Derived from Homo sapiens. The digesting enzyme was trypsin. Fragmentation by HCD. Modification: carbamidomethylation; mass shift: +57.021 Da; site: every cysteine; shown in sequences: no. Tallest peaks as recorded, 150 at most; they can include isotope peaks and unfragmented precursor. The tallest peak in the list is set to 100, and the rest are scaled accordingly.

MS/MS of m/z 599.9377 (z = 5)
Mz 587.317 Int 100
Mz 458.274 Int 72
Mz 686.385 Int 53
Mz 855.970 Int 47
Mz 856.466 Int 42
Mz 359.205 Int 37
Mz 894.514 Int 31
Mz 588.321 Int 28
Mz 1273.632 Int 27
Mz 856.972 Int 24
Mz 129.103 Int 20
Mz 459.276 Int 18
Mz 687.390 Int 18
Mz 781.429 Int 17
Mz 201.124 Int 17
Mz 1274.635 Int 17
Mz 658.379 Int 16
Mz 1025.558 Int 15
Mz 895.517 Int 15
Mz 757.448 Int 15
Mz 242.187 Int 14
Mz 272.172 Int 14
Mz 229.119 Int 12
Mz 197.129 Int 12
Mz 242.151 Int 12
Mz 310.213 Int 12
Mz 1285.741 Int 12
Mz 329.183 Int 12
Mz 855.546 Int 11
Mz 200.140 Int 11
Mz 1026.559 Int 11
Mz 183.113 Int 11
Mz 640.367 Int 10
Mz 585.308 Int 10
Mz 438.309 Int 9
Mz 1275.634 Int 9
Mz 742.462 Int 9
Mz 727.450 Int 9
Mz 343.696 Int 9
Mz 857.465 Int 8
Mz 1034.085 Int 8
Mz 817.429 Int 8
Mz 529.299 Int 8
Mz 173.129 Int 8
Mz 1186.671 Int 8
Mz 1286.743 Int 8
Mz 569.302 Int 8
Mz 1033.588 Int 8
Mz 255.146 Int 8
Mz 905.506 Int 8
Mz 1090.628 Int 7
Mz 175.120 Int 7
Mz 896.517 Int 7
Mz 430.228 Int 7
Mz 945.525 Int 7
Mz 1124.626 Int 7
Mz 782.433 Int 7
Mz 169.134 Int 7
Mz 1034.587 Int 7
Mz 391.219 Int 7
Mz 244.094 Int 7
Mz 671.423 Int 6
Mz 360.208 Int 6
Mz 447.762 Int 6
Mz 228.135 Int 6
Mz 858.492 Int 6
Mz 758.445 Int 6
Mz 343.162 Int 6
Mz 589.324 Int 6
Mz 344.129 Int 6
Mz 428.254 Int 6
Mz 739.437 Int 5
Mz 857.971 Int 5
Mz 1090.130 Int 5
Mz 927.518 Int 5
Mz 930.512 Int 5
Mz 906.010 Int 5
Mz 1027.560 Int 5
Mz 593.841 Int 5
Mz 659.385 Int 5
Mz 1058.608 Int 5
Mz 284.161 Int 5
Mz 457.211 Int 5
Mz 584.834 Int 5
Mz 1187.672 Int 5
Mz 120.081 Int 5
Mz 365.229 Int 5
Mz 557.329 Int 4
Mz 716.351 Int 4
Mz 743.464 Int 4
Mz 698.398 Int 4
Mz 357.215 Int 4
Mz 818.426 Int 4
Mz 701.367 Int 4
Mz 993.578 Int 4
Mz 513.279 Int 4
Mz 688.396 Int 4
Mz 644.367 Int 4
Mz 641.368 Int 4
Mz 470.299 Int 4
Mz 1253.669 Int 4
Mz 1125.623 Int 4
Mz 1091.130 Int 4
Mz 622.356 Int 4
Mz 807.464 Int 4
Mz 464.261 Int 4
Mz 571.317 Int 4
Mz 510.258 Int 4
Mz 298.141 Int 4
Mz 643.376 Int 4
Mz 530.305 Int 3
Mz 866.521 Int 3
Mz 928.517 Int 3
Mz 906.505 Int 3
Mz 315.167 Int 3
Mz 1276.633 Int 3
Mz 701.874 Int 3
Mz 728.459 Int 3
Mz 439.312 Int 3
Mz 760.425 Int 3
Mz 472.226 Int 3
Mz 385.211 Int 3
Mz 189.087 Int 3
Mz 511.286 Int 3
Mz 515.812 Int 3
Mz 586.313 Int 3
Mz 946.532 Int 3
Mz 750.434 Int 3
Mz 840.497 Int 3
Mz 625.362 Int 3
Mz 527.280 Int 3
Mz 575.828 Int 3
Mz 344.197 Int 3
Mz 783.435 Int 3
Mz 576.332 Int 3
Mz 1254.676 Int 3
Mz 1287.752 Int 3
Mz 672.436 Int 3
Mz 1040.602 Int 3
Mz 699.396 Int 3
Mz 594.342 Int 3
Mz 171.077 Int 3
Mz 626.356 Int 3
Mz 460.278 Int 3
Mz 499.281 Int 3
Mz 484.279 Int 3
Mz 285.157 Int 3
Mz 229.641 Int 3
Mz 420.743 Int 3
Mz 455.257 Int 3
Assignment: LKDLSTVTSLQVPVLKPMDLMVEVSPR - 99%
Mods: none | Chemical formula: C133H231N33O40S2 | Calculated mass: 2994.6498 Da | Precursor error: +0.8 ppm | Matched intensity: 74% | Backbone bonds with an ion: 21 of 26 | Protein match: Serine/threonine-protein phosphatase 2A 55 kDa regulatory subunit B gamma isoform (PPP2R2C, Q9Y2T4) | Position in protein: 139-165 | Species: Homo sapiens | Observed mass: 2994.652 Da | Order not shown by the fragments: L1-K2, P13-L15, P17-D19
Annotation: 169.13 int. VP-CO, 171.08 int. ST-H2O, 173.13 int. LS-CO, 175.12 y1, 183.11 int. LS-H2O, 189.09 int. ST, 197.13 int. VP, 200.14 int. QV-CO, 201.12 int. LS, 228.14 int. QV, 229.12 int. DL, 229.64 y4²⁺, 242.15 int. LQ, 242.19 b2, 255.15 y2-NH3, 272.17 y2, 284.16 int. VSP, 285.16 y5-H2O²⁺, 310.21 int. PVL, 329.18 int. SLQ, 343.70 y6²⁺, 344.13 int. PMD, 344.20 y6²⁺+i, 357.22 b3, 359.21 y3, 360.21 y3+i, 420.74 b8-H2O²⁺, 428.25 int. SLQV, 430.23 int. TSLQ, 438.31 int. PVLK, 439.31 int. PVLK+i, 457.21 int. PMDL, 458.27 y4, 459.28 y4+i, 460.28 y4+2i, 464.26 b9-H2O²⁺, 470.30 b4, 472.23 int. KPMD, 557.33 b5, 569.30 y5-H2O, 584.83 b11-H2O²⁺, 587.32 y5, 588.32 y5+i, 589.32 y5+2i, 593.84 b11²⁺, 594.34 b11²⁺+i, 640.37 b6-H2O, 641.37 b6-H2O+i, 643.38 b12²⁺, 658.38 b6, 659.39 b6+i, 686.39 y6, 687.39 y6+i, 688.40 y6+2i, 701.37 y12²⁺, 701.87 y12²⁺+i, 739.44 b7-H2O, 757.45 b7, 758.45 b7+i, 817.43 y7, 818.43 y7+i, 855.97 y15²⁺, 856.47 y15²⁺+i, 856.97 y15²⁺+2i, 858.49 b8, 905.51 y16²⁺, 906.01 y16²⁺+i, 906.51 y16²⁺+2i, 927.52 b9-H2O, 928.52 b9-H2O+i, 930.51 y8, 945.53 b9, 946.53 b9+i, 1033.59 b19²⁺, 1034.09 b19²⁺+i, 1034.59 b19²⁺+2i, 1040.60 b10-H2O, 1058.61 b10, 1090.13 b20²⁺, 1090.63 b20²⁺+i, 1091.13 b20²⁺+2i, 1186.67 b11, 1187.67 b11+i, 1273.63 y11, 1274.64 y11+i, 1275.63 y11+2i, 1276.63 y11+3i, 1285.74 b12, 1286.74 b12+i, 1287.75 b12+2i